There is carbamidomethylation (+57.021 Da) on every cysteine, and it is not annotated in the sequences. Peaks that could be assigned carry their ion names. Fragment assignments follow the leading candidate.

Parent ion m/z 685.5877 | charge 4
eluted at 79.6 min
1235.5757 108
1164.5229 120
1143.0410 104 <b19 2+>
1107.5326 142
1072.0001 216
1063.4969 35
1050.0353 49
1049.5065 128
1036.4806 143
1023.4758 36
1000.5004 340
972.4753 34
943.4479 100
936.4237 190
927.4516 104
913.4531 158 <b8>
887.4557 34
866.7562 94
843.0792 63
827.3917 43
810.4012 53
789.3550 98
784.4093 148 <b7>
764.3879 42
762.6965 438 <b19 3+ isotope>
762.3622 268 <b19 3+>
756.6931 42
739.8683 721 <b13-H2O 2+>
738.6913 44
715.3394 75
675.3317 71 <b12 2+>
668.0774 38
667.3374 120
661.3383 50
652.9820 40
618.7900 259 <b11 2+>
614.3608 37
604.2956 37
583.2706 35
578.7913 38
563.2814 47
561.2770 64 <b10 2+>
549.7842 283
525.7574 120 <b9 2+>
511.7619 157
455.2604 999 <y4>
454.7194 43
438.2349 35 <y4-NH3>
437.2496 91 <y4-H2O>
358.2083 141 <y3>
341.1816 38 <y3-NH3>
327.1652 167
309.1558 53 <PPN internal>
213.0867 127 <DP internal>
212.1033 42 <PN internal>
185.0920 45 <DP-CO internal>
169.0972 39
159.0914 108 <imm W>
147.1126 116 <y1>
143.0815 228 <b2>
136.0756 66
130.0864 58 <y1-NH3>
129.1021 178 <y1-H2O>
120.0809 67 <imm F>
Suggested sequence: AAAWIRDEHADLFTTREWDPPNK
Match confidence: 90%
Mods: none
Chemical formula: C123H179N35O37
Error: +0.6 ppm
Intensity explained: 57%
Backbone bonds with an ion: 10 of 22
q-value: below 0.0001
Source protein: Protein PTCD3 homolog, mitochondrial-like (LOC113508484, A0A7E5X4M0)
Residues: 98-120
Organism: Trichoplusia ni

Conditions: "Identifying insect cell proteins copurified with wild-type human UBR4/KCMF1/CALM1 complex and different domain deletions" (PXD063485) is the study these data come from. The sample analysed here came from Trichoplusia ni. The digestion used trypsin. Note that the data were acquired on Orbitrap Exploris 480 with HCD fragmentation.